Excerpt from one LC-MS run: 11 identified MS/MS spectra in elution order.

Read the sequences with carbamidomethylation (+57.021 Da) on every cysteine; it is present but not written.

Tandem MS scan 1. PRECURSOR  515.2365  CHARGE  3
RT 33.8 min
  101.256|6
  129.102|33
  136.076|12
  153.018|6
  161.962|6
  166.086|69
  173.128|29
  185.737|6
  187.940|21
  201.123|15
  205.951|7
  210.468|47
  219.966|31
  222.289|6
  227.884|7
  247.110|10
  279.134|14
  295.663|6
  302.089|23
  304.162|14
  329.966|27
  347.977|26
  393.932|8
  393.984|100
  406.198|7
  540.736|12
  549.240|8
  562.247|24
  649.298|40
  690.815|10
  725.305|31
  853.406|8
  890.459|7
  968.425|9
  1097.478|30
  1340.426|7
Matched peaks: y2 +ER 304.162, y4 +EE 562.247, y5 +Y 725.305, y6 +K 853.406, y7 +D 968.425, y8 +E 1097.478, y8++ 549.240, y10++ +TV 649.298, b2 +VM[+15.9949] 247.110, y8-NH3++ 540.736, Imm-Y 136.076
Peptide call: VM[+15.9949]TVEDKYEEER - firm
Mods: oxidation on M2; Share of listed intensity explained: 28%; Neutral mass: 1542.688 Da

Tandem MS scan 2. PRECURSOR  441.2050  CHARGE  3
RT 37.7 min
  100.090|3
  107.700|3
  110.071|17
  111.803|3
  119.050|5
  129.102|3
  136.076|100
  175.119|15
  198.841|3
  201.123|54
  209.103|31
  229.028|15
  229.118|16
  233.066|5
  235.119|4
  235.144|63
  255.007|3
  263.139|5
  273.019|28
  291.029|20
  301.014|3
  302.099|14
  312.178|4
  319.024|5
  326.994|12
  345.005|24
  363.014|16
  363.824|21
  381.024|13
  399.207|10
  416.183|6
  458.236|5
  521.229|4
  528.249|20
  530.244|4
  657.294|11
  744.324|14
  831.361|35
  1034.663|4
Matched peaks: y1 +R 175.119, y2 +H 312.178, y3 +S 399.207, y4 +E 528.249, y5 +E 657.294, y6 +S 744.324, y7 +S 831.361, y7++ 416.183, y9++ +DL 530.244, b2 +YV 263.139, y9-H2O++ 521.229, a2 235.144, int LS 201.123, int DL 229.118, Imm-H 110.071, Imm-Y 136.076
Peptide call: YVDLSSEESHR - firm
Mods: none; Share of listed intensity explained: 61%; Neutral mass: 1320.593 Da

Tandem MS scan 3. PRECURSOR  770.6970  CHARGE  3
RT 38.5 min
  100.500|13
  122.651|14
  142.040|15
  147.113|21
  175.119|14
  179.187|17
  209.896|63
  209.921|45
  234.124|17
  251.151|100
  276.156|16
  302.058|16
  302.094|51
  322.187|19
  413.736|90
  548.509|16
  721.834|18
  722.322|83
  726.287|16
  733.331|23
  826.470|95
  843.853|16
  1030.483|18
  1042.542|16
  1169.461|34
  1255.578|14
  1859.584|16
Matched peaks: y1 +K 147.113, y2 +E 276.156, y7 826.470, y7++ 413.736, y9 +TD 1042.542, y19++ 1030.483, b2 +LH 251.151, b3 +A 322.187, b11 1169.461
Peptide call: LHANAEESSDDVTDPPKVEEK - good
Mods: none; Share of listed intensity explained: 47%; Neutral mass: 2309.069 Da

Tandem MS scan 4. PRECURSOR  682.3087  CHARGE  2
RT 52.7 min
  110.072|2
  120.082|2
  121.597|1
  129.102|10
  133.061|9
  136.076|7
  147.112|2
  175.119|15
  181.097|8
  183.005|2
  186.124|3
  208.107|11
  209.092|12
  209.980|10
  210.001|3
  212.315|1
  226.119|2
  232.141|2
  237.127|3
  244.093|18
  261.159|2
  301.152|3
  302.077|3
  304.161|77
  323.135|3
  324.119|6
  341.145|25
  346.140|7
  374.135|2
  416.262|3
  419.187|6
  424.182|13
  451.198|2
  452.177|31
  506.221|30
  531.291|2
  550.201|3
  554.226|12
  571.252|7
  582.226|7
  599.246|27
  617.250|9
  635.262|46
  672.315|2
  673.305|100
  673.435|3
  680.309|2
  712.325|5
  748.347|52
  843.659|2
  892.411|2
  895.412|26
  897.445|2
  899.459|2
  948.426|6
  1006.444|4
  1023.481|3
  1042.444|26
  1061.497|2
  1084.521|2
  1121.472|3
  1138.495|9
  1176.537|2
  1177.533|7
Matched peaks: y1 +R 175.119, y2 +E 304.161, y3 +D 419.187, y4 +S 506.221, y5 +E 635.262, y6 +L 748.347, y7 +F 895.412, y8 +Q 1023.481, y9 +D 1138.495, b2 +QP 226.119, b3 +D 341.145, y5-H2O 617.250, y8-NH3 1006.444, y9-NH3 1121.472, b2-H2O 208.107, b2-NH3 209.092, b3-H2O 323.135, b3-NH3 324.119, b4-NH3 452.177, b5-NH3 599.246, b6-NH3 712.325, b9-H2O 1042.444, precursor-H2O++ 673.305, int DQ 244.093, int FL 261.159, Imm-F 120.082
Peptide call: QPDQFLESDER - firm
Mods: none; Share of listed intensity explained: 78%; Neutral mass: 1362.603 Da

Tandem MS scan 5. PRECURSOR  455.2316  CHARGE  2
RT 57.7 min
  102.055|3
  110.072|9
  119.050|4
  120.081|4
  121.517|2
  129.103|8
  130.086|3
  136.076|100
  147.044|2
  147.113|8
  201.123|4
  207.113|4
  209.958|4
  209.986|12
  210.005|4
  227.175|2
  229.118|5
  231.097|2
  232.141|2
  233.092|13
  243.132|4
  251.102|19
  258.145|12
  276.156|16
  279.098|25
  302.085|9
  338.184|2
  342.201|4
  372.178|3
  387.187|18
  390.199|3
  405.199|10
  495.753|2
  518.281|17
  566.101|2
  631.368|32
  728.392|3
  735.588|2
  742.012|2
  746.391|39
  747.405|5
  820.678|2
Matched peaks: y1 +K 147.113, y2 +E 276.156, y3 +E 405.199, y4 +L 518.281, y5 +L 631.368, y6 +D 746.391, b2 +YD 279.098, y1-H2O 129.103, y1-NH3 130.086, y2-H2O 258.145, y3-H2O 387.187, y6-H2O 728.392, a2 251.102, int DL-CO 201.123, int LL 227.175, int DL 229.118, int DLL 342.201, int LEE 372.178, Imm-E 102.055, Imm-Y 136.076
Peptide call: YDLLEEK - firm
Mods: none; Share of listed intensity explained: 78%; Neutral mass: 908.449 Da

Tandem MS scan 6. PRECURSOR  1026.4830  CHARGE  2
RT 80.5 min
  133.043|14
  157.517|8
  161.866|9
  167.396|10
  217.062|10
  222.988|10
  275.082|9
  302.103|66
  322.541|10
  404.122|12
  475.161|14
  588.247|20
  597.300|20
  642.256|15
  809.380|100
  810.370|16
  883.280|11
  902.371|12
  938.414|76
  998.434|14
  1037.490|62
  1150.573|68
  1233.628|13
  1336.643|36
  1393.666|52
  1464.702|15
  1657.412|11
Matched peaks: y5 597.300, y7 +PD 809.380, y8 +E 938.414, y9 +V 1037.490, y10 +I 1150.573, y11 +W 1336.643, y12 +G 1393.666, y13 +A 1464.702, b5 588.247, b8 +AGW 902.371, b6-NH3 642.256, b9-NH3 998.434, int CN 275.082, int CNE 404.122, int CNEA 475.161, Imm-C(cam) 133.043
Peptide call: ALCNEAGWIVEPDGTTYR - good
Mods: only the fixed ones; Share of listed intensity explained: 76%; Neutral mass: 2050.951 Da

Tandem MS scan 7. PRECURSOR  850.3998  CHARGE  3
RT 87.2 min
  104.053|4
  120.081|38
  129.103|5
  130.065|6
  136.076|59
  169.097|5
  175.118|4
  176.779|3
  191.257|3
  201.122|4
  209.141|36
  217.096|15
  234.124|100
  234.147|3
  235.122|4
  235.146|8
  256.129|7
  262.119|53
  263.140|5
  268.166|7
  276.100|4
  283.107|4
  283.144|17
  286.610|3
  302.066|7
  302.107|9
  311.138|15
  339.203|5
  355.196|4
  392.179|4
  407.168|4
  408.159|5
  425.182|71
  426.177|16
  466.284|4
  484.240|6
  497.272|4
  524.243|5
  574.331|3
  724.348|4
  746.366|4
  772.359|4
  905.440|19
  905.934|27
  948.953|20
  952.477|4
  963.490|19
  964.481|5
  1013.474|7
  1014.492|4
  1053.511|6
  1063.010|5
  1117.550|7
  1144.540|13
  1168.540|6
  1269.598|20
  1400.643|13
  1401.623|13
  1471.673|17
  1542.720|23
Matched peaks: y3 +YRK 466.284, y7 952.477, y8 +T 1053.511, y9 +D 1168.540, y10 +T 1269.598, y11 +M 1400.643, y12 +A 1471.673, y13 +A 1542.720, y16++ +PAV 905.440, y17++ +S 948.953, y18++ +E 1013.474, y19++ +V 1063.010, y20++ +Y 1144.540, b2 +NF 262.119, b3 +Y 425.182, b4 +V 524.243, y1-H2O 129.103, b3-H2O 407.168, b3-NH3 408.159, a2 234.124, int PA 169.097, int YV-CO 235.146, int SPA 256.129, int YV 263.140, int PAV 268.166, int FY-CO 283.144, int FY 311.138, int PAVA 339.203, int SPAV 355.196, int YVE 392.179, Imm-M 104.053, Imm-F 120.081, Imm-Y 136.076
Peptide call: NFYVESPAVAAMTDTEVEEYRK - firm
Mods: none; Share of listed intensity explained: 72%; Protein: DEAD-box ATP-dependent RNA helicase 20 (RH20, Q9C718); Neutral mass: 2548.178 Da

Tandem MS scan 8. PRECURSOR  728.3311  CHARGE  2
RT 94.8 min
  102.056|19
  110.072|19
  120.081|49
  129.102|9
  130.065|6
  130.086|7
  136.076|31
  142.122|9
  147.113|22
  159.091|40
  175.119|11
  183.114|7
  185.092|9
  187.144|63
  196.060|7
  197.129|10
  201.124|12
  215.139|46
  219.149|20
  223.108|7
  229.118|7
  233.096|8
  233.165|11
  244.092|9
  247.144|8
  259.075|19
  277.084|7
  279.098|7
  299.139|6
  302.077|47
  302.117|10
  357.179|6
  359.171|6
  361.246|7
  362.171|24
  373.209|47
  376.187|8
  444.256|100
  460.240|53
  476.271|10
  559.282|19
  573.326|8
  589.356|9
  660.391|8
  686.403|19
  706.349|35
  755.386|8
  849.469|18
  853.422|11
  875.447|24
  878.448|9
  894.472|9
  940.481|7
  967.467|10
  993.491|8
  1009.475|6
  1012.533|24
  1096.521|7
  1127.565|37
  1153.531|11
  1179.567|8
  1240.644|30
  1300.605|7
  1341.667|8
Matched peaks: y1 +K 147.113, y3 +TL 361.246, y4 +D 476.271, y5 +L 589.356, y6 +A 660.391, y9 +DSM 993.491, y10 +W 1179.567, b2 +EM[+15.9949] 277.084, y1-H2O 129.102, y1-NH3 130.086, b2-H2O 259.075, a1 102.056, Imm-W 159.091
Peptide call: EM[+15.9949]WDSMALDTLK - firm
Mods: oxidation on M2; Share of listed intensity explained: 15%; Neutral mass: 1454.648 Da

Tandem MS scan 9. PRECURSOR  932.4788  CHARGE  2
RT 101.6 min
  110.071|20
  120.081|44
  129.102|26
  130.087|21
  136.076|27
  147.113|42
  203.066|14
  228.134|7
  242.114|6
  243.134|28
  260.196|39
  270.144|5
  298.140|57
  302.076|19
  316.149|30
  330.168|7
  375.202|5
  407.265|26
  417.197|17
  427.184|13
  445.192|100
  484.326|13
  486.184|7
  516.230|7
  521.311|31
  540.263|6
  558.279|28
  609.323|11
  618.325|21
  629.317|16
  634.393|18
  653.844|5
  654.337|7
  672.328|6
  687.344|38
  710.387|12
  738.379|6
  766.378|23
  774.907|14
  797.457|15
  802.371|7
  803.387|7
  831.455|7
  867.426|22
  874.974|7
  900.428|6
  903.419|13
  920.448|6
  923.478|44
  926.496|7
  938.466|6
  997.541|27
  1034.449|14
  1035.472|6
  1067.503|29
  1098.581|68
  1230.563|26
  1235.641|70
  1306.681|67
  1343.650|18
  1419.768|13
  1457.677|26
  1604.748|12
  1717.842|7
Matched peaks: y1 +K 147.113, y2 +L 260.196, y3 +F 407.265, y4 +N 521.311, y5 +L 634.393, y6 +Y 797.457, y7 +E 926.496, y8 +A 997.541, y9 +T 1098.581, y10 +H 1235.641, y10++ 618.325, y11 +A 1306.681, y11++ 653.844, y12 +I 1419.768, y12++ 710.387, y13++ +E 774.907, y14++ +L 831.455, y15++ +S 874.974, b2 +DS 203.066, b3 +L 316.149, b4 +E 445.192, b5 +I 558.279, b6 +A 629.317, b7 +H 766.378, b8 +T 867.426, b9 +A 938.466, b10 +E 1067.503, b11 +Y 1230.563, b12 +L 1343.650, b12++ 672.328, b13 +N 1457.677, b14 +F 1604.748, b15 +L 1717.842, y1-H2O 129.102, y1-NH3 130.087, y10-H2O++ 609.323, b3-H2O 298.140, b4-H2O 427.184, b5-H2O 540.263, b9-H2O 920.448, a4 417.197, a7 738.379, precursor-H2O++ 923.478, int LN 228.134, int LE 243.134, int SLE 330.168, int LNF 375.202, Imm-H 110.071, Imm-F 120.081, Imm-Y 136.076
Peptide call: DSLEIAHTAEYLNFLK - firm
Mods: none; Share of listed intensity explained: 89%; Neutral mass: 1862.943 Da

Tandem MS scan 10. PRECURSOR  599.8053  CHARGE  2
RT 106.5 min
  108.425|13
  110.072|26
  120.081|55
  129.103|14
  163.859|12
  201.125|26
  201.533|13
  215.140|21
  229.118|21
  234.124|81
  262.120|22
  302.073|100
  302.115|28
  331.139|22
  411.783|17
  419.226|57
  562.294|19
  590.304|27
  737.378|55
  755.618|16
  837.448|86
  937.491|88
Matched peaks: y5 590.304, y6 +F 737.378, y8 +SL 937.491, b2 +NF 262.120, b3-H2O 331.139, a2 234.124, int SL 201.125, Imm-F 120.081
Peptide call: NFSLFGLMNR - good
Mods: none; Share of listed intensity explained: 46%; Neutral mass: 1197.596 Da

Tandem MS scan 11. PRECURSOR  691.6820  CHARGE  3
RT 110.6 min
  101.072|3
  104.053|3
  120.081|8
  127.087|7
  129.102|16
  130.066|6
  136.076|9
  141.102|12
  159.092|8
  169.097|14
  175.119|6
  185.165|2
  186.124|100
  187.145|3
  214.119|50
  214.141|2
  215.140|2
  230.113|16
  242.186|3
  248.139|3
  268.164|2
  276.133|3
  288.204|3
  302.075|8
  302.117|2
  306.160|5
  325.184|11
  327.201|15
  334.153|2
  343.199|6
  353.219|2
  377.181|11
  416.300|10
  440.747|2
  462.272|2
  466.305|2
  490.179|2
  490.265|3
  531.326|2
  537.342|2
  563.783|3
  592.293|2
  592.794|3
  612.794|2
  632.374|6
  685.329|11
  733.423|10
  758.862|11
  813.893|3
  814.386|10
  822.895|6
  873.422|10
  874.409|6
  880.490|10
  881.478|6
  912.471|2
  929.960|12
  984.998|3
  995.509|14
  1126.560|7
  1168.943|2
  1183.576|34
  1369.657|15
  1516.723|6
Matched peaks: y1 +R 175.119, y2 +L 288.204, y3 +K 416.300, y4 +D 531.326, y5 +T 632.374, y6 +T 733.423, y7 +F 880.490, y7++ 440.747, y8 +D 995.509, y9 +M 1126.560, y9++ 563.783, y10 +G 1183.576, y10++ 592.293, y11 +W 1369.657, y11++ 685.329, y12 +F 1516.723, y12++ 758.862, y13++ +Q 822.895, y14++ +T 873.422, y15++ +L 929.960, b2 +NV 214.119, b3 +L 327.201, y13-H2O++ 813.893, y13-NH3++ 814.386, a2 186.124, int LT-CO 187.145, int LT 215.140, int TQ 230.113, int KL 242.186, int QF-CO 248.139, int QF 276.133, int FW-CO 306.160, int FW 334.153, int LTQ 343.199, int TQF 377.181, int WGMD 490.179, int LTQF 490.265, Imm-Q 101.072, Imm-M 104.053, Imm-F 120.081, Imm-W 159.092, y10++ M+1 592.794
Peptide call: NVLTQFWGMDFTTDKLR isolated at M+1 - good
Mods: none; Share of listed intensity explained: 79%; Neutral mass: 2072.024 Da (M+1 peak)

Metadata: The sample material stems from Arabidopsis thaliana. Atlas of the proteome and phosphoproteome of 30 tissues of Arabidopsis thaliana Col-0, with protein complex profiling by size-exclusion chromatography in leaf, flower and root, and a seed protein chase experiment with cycloheximide or MG132 over 8 to 24 h. Each sample was deeply fractionated offline, so runs are fractions of samples. Enzyme used for proteolysis: trypsin. Peptides were fragmented with HCD and the spectra were recorded on Q Exactive HF.